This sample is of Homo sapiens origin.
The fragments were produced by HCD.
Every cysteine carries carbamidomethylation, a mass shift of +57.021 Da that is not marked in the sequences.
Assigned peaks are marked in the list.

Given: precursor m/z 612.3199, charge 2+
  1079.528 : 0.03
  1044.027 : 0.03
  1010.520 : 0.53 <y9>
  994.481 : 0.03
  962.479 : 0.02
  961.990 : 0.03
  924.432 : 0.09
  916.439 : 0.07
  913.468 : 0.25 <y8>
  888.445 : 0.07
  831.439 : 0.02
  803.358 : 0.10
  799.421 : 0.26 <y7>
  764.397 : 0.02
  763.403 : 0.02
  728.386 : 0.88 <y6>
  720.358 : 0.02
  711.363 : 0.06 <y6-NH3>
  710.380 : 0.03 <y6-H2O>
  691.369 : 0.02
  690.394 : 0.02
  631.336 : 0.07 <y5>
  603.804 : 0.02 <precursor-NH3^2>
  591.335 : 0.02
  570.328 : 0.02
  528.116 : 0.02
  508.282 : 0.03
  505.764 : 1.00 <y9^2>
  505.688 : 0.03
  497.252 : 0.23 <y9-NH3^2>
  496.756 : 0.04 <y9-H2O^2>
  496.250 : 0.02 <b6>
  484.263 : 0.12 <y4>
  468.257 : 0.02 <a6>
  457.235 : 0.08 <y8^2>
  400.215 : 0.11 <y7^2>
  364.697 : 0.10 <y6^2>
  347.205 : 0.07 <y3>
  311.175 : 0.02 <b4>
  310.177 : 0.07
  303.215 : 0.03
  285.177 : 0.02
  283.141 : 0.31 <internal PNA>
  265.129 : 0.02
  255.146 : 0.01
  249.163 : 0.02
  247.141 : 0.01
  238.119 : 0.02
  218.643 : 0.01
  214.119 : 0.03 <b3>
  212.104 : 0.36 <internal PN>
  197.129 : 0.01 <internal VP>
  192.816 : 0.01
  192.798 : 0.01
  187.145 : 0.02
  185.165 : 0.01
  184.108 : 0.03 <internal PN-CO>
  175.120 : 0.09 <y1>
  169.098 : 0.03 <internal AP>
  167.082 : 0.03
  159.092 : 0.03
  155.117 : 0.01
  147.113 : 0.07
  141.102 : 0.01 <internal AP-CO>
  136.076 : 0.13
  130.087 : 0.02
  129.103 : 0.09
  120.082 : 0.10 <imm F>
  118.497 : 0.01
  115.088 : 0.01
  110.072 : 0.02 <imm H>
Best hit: GGVPNAPFHTAR (high)
Modified residues: none
Matched intensity: 78%
Backbone bonds with an ion: 8 of 11
Protein match: Tartrate-resistant acid phosphatase type 5 (ACP5, P13686)
Position in protein: 35-46
Neutral mass: 1222.625 Da